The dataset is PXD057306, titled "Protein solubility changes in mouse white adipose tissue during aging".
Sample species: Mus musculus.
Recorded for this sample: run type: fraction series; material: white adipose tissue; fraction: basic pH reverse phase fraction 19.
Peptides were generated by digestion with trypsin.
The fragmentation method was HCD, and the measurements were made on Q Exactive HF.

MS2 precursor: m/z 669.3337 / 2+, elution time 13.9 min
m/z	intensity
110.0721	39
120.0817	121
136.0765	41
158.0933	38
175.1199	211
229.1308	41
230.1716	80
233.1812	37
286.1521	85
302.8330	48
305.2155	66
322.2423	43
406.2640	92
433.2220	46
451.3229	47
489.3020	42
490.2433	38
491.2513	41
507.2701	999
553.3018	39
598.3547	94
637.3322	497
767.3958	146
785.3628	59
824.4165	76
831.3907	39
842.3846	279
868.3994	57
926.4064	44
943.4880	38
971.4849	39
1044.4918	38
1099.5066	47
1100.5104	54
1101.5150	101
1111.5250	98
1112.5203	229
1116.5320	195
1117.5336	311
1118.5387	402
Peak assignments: y1+ +R (175.1199), y4+ +GFQ (507.2701), y6+ +YD (785.3628), b1+ +[+304.2071]-T (406.2640), b2+ +M[+15.9949] (553.3018), b4+ +YD (831.3907), y1-NH3+ (158.0933), y2-NH3+ (286.1521), y3-NH3+ (433.2220), y4-NH3+ (490.2433), y7-CH4SO+ (868.3994), b2-CH4SO+ (489.3020), b4-CH4SO+ (767.3958), b5-CH4SO+ (824.4165), b6-CH4SO+ (971.4849), prec-CH4SO++ (637.3322), immonium F (120.0817), immonium Y (136.0765), whole tag (305.2155)
Candidates, best first:
* [+304.2071]-TM[+15.9949]YDGFQR (99%)
PTMs: a TMTpro tag on the N-terminus and oxidation on M2 | Elemental formula: C52[13C]7H89N13[15N]2O18S | Monoisotopic mass: 1336.6406 Da | Precursor error: +9.1 ppm | Intensity explained: 54% | Observed mass: 1336.653 Da